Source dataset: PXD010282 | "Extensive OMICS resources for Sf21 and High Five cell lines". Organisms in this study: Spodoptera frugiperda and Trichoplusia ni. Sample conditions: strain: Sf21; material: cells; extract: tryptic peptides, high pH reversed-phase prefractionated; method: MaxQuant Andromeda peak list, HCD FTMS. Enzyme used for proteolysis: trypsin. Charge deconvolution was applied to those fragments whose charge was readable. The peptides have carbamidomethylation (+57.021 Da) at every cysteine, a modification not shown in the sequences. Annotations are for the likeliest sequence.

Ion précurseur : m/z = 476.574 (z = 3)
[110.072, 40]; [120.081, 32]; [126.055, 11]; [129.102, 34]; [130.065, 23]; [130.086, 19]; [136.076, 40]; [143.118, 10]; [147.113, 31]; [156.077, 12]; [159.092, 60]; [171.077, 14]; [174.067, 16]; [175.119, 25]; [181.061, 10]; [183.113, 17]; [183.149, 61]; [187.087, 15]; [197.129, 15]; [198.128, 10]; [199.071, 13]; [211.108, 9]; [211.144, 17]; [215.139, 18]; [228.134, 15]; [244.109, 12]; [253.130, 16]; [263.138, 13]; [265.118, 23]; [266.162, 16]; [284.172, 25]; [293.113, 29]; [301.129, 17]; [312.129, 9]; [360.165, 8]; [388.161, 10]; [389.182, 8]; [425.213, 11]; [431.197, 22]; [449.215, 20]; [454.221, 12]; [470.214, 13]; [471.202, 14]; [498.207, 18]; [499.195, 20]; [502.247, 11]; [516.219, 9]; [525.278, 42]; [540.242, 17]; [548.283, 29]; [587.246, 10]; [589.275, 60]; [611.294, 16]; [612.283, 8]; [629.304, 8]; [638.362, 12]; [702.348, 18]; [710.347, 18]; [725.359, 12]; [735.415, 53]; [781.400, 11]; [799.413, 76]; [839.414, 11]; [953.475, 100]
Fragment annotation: immonium H = 110.072, y1-H2O = 129.102, y1-NH3 = 130.086, y1 = 147.113, immonium W = 159.092, b2-NH3 = 199.071, y2-H2O = 266.162, y2 = 284.172, GGW internal = 301.129, b4-H2O = 312.129, SGGW internal = 388.161, b5-H2O = 498.207, b5-NH3 = 499.195, y4 = 502.247, b5 = 516.219, y5-CH4SO = 525.278, y5 = 589.275, b6-H2O = 611.294, b6-NH3 = 612.283, b6 = 629.304, y6-CH4SO = 638.362, y7-CH4SO = 735.415, y7-H2O = 781.400, y7 = 799.413
Assignment: QSGGWLPISAM[Oxidation]HK (near certain)
Molecular formula: C63H98N18O18S; Bond coverage: 6 of 12; Stretches of unproven order: Q1-W5, P7-I8, A10-M11